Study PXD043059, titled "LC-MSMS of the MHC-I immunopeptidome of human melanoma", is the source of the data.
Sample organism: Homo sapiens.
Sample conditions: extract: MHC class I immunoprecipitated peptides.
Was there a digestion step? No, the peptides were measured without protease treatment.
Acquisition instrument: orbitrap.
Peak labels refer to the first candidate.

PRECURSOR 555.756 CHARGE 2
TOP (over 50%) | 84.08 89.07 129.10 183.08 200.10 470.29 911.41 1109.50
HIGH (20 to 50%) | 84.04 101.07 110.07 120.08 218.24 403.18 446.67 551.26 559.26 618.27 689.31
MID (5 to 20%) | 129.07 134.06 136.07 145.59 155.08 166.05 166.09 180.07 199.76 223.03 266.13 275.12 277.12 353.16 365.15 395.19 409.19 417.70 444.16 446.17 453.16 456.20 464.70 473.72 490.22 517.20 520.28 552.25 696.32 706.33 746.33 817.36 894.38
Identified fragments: 166.09 = y1 +F; 559.26 = y4 +HQQ; 696.32 = y5 +H; 911.41 = y7 +SQ; 456.20 = y7++; 200.10 = b2 +AQ; 552.25 = b5 +SQH; 689.31 = b6 +H; 817.36 = b7 +Q; 409.19 = b7++; 277.12 = y2-NH3; 894.38 = y7-NH3; 183.08 = b2-NH3; 464.70 = b8-NH3++; 353.16 = SQH internal; 403.18 = QHH internal; 84.04 = immonium Q-NH3; 101.07 = immonium Q; 110.07 = immonium H; 120.08 = immonium F
Assignment: AQSQHHQQF
P(correct): 0.99
Theoretical neutral mass: 1109.5003 Da; Bond coverage: 6 of 8; Protein: Transcription factor RFX3 (RFX3, P48380); Position in protein: 315-323; Neutral mass: 1109.497 Da; Residues the ladder does not order: A1-Q2, S3-Q4